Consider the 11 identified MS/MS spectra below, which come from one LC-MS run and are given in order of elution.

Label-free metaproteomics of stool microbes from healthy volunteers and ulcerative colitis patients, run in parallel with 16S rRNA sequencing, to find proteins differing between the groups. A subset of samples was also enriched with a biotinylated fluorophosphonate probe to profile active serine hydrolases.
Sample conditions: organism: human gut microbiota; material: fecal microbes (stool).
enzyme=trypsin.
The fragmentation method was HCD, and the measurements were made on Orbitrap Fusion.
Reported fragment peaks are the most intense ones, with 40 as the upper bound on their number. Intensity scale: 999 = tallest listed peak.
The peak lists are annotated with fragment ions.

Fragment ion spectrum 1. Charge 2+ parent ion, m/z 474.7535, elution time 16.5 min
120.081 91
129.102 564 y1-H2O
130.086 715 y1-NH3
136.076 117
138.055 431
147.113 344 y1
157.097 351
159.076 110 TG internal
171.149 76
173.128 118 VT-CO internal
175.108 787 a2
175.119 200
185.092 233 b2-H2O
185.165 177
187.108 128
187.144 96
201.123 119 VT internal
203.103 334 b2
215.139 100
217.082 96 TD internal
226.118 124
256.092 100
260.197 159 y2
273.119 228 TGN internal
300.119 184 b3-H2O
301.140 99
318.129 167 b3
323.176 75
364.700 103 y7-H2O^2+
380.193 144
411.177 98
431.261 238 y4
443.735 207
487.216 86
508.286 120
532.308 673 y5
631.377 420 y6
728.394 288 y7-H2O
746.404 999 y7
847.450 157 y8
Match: TTDVTGNIK
Probability: 0.99
Other contenders: none
Molecular formula: C39H69N11O16
Error: +0.1 ppm
Share of listed intensity explained: 71%
Backbone bonds with an ion: 7 of 8

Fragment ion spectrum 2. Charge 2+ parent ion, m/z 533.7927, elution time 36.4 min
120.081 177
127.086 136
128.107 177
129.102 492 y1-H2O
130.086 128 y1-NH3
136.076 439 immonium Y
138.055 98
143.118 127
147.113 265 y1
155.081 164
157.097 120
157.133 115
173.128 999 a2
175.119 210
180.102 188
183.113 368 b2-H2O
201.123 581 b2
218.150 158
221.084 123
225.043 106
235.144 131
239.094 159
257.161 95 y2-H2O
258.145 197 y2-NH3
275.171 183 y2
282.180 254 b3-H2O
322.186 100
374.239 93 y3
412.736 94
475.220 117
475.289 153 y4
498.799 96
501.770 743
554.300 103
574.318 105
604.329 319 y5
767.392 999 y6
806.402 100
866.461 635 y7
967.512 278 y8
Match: VTVYETVQK
Probability: 0.99
Other contenders: none
Molecular formula: C48H79N11O16
Error: +0.2 ppm
Share of listed intensity explained: 64%
Backbone bonds with an ion: 8 of 8

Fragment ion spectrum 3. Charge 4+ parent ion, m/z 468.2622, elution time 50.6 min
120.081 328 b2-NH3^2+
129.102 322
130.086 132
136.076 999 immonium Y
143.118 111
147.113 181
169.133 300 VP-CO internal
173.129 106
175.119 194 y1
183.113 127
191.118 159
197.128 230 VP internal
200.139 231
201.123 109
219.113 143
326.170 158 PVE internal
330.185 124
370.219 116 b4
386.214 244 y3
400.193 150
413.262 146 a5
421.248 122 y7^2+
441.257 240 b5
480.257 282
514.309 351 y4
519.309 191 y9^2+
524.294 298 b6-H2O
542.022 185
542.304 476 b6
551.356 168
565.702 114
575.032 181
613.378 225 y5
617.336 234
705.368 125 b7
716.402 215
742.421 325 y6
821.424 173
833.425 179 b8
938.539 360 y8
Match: RVGGATYQVPVEVKPNR
Probability: 0.99
Other contenders: none
Molecular formula: C82H136N26O24
Error: -1.3 ppm
Share of listed intensity explained: 62%
Backbone bonds with an ion: 12 of 16

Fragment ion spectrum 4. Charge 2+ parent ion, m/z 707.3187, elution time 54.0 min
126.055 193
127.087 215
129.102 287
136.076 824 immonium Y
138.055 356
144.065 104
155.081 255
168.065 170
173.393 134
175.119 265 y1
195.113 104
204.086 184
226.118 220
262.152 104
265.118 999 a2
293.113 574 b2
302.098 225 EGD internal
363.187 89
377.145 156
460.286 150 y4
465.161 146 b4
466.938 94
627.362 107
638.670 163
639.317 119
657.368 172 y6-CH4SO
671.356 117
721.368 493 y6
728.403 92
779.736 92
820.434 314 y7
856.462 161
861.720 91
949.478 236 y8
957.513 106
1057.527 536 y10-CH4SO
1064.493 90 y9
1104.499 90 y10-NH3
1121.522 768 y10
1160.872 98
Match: YEGDEVNM[Oxidation]TLAR
Probability: 0.99
Other contenders: none
Molecular formula: C58H92N16O23S
Error: -1.0 ppm
Share of listed intensity explained: 61%
Backbone bonds with an ion: 7 of 11

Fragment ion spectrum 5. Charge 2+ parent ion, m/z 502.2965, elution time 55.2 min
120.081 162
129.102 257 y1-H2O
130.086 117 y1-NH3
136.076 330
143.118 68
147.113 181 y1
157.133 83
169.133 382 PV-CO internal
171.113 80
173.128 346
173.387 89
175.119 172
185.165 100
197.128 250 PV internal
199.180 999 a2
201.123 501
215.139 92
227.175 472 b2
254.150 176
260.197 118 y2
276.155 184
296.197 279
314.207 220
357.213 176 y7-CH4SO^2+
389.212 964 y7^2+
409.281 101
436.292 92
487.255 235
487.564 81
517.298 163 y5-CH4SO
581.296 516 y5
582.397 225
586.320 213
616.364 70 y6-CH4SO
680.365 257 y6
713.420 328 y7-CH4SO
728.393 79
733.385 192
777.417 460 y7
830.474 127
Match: ILPVSSM[Oxidation]LK
Probability: 0.99
Other contenders: none
Molecular formula: C45H82N10O13S
Error: +0.1 ppm
Share of listed intensity explained: 57%
Backbone bonds with an ion: 5 of 8

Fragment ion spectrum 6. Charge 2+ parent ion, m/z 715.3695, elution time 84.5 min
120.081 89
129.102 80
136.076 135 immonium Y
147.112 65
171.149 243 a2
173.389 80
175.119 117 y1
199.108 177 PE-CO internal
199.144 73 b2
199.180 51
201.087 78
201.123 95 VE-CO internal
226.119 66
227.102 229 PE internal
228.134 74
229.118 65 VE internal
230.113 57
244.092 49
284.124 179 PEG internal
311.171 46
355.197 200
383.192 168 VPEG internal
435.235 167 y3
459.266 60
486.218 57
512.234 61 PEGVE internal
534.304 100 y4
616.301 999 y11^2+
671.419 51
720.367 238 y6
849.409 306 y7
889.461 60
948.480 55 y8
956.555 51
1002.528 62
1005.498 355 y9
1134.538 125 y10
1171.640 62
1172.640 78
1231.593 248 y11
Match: VVPEGVEGEVPYR
Probability: 0.99
Other contenders: none
Molecular formula: C64H100N16O21
Error: -0.3 ppm
Share of listed intensity explained: 74%
Backbone bonds with an ion: 9 of 12

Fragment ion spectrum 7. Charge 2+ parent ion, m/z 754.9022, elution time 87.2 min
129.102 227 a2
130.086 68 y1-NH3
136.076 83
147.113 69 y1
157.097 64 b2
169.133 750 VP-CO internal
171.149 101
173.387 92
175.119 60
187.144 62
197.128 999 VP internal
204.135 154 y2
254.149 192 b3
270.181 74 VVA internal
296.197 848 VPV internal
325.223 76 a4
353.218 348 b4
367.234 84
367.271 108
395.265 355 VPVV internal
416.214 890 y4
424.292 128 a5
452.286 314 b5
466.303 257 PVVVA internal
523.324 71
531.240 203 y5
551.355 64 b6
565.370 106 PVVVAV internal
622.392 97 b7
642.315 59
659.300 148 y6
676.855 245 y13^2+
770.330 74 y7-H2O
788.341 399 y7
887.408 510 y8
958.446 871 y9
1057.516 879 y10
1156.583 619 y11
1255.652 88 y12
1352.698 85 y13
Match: GVPVVVAVEQDPDGK
Probability: 0.99
Other contenders: none
Molecular formula: C66H109N17O23
Error: +1.1 ppm
Share of listed intensity explained: 93%
Backbone bonds with an ion: 12 of 14

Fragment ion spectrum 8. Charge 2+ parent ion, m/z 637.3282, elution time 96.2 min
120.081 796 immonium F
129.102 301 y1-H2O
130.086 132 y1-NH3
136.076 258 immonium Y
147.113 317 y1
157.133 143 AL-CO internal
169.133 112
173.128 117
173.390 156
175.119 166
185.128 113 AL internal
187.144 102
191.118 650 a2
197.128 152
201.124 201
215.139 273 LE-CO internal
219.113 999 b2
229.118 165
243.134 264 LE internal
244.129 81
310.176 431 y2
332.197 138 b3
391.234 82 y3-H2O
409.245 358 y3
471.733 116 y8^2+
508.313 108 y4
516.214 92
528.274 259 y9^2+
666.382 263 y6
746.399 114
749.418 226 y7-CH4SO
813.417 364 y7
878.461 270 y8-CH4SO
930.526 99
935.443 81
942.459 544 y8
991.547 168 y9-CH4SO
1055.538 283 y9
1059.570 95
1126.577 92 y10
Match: FALEM[Oxidation]SAVVYK
Probability: 0.99
Other contenders: none
Molecular formula: C59H92N12O17S
Error: -0.4 ppm
Share of listed intensity explained: 82%
Backbone bonds with an ion: 9 of 10

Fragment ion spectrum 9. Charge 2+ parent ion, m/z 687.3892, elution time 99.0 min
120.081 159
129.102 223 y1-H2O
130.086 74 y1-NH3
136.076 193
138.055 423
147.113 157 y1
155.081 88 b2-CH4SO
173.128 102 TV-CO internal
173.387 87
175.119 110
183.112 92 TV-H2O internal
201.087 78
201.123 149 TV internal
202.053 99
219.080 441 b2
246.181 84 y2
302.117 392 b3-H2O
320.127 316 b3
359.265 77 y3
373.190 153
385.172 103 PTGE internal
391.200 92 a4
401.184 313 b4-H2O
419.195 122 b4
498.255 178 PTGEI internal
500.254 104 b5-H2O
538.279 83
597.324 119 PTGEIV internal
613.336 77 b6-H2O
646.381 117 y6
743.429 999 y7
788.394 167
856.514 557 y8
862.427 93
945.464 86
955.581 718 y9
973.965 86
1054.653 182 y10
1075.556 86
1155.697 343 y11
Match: AM[Oxidation]TVVLPTGEIVK
Probability: 0.99
Other contenders: none
Molecular formula: C61H108N14O19S
Error: +0.2 ppm
Share of listed intensity explained: 77%
Backbone bonds with an ion: 9 of 12

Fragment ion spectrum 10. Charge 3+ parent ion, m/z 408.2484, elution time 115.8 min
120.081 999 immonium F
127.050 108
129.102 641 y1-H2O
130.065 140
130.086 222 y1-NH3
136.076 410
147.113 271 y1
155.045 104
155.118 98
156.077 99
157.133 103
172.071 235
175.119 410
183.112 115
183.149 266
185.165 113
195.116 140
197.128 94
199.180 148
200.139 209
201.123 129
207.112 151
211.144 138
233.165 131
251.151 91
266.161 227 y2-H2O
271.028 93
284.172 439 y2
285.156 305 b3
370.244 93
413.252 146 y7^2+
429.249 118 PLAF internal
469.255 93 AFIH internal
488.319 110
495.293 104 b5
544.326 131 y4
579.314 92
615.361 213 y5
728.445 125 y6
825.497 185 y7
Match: LGNLPLAFIHK
Probability: 0.99
Other contenders: none
Molecular formula: C59H95N15O13
Error: -0.0 ppm
Share of listed intensity explained: 52%
Backbone bonds with an ion: 7 of 10

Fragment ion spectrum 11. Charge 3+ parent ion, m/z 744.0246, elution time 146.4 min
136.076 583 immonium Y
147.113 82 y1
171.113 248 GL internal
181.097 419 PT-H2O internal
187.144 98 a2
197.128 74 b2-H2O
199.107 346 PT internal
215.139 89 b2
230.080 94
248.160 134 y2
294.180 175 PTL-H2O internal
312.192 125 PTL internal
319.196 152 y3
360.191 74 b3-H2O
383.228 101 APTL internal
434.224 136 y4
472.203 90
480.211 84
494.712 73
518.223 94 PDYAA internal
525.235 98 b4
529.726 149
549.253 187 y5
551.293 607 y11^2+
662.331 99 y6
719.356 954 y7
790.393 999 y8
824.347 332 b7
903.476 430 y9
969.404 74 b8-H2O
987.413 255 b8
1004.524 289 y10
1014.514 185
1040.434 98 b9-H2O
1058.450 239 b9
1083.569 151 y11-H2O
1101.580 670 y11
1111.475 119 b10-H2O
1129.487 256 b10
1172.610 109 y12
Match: ITYM[Oxidation]SPDYAAPTLAGLDDATK
Probability: 0.99
Other contenders: none
Molecular formula: C98H152N22O35S
Error: +0.4 ppm
Share of listed intensity explained: 93%
Backbone bonds with an ion: 16 of 20